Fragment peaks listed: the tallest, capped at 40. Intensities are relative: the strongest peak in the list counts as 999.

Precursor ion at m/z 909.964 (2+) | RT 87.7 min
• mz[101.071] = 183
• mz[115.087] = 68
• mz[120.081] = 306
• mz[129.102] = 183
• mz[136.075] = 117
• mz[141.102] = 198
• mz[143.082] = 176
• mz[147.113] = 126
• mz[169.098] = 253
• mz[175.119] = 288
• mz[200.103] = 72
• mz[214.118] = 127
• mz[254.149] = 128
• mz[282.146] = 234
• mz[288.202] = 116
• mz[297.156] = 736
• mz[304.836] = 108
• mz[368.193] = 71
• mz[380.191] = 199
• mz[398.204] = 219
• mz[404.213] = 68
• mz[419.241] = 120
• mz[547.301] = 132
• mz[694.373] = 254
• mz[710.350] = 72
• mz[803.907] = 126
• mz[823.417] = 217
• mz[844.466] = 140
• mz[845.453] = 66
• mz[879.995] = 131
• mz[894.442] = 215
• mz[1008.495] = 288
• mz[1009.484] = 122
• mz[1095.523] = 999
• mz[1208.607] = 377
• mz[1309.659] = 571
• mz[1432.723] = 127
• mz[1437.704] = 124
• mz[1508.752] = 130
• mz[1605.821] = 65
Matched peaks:
175.119	y1 +R
288.202	y2 +L
419.241	y3 +M
547.301	y4 +Q
694.373	y5 +F
823.417	y6 +E
894.442	y7 +A
1008.495	y8 +N
1095.523	y9 +S
1208.607	y10 +L
1309.659	y11 +T
1437.704	y12 +Q
1508.752	y13 +A
1605.821	y14 +P
143.082	b1 +[Carbamyl]-V
214.118	b2 +A
710.350	y12-H2O 2+
115.087	a1
141.102	internal-AP-CO
169.098	internal-AP
200.103	internal-AQ
297.156	internal-PAQ
368.193	internal-APAQ
398.204	internal-PAQT
101.071	immonium Q
120.081	immonium F
Putative peptide: [Carbamyl]-VAPAQTLSNAEFQMLR
Chance of being right: 99%
Modifications: carbamylation on the N-terminus
Chemical formula: C78H127N23O25S
Matched intensity: 77%
Bond coverage: 15 of 15
Species: Homo sapiens
Stretches of unproven order: none

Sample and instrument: The sample was obtained from Homo sapiens. Sample conditions: material: liver tissue; method: LC-MS/MS, Q Exactive HF. Fragmentation mode: HCD.